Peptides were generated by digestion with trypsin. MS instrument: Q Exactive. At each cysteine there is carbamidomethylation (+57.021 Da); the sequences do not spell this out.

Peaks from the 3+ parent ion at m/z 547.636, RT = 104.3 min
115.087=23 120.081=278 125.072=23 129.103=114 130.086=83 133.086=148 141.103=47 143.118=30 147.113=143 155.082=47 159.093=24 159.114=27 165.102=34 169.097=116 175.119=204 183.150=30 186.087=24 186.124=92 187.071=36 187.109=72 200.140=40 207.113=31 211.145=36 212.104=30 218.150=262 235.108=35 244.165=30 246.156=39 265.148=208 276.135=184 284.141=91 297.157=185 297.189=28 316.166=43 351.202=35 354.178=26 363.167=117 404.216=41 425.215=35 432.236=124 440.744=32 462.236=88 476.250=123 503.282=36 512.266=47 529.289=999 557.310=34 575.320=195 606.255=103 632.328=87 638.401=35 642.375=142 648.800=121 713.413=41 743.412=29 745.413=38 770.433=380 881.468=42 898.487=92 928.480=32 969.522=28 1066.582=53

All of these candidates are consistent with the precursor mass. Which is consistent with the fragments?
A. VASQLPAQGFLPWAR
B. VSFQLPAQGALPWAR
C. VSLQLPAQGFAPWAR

VSFQLPAQGALPWAR, labeled B. Looking at matched b and y ions, we get 6 for A, 16 for B and 6 for C.

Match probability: 0.99
Matched peaks: 120.081 (imm. F), 159.093 (imm. W), 159.114 (a2), 169.097 (b2-H2O), 175.119 (y1), 183.150 (int LP-CO), 186.087 (int QG), 187.109 (b2), 207.113 (int SF-CO), 211.145 (int LP), 235.108 (int SF), 246.156 (y2), 265.148 (y4^2+), 276.135 (int FQ), 284.141 (int PW), 297.157 (int PAQ), 316.166 (b3-H2O), 354.178 (int PAQG), 363.167 (int SFQ), 425.215 (int PAQGA), 432.236 (y3), 462.236 (b4), 476.250 (int SFQL), 512.266 (y4-NH3), 529.289 (y4), 557.310 (b5-H2O), 575.320 (b5), 642.375 (y5), 713.413 (y6), 743.412 (b7), 770.433 (y7), 881.468 (y8-NH3), 898.487 (y8), 928.480 (b9), 969.522 (y9), 1066.582 (y10)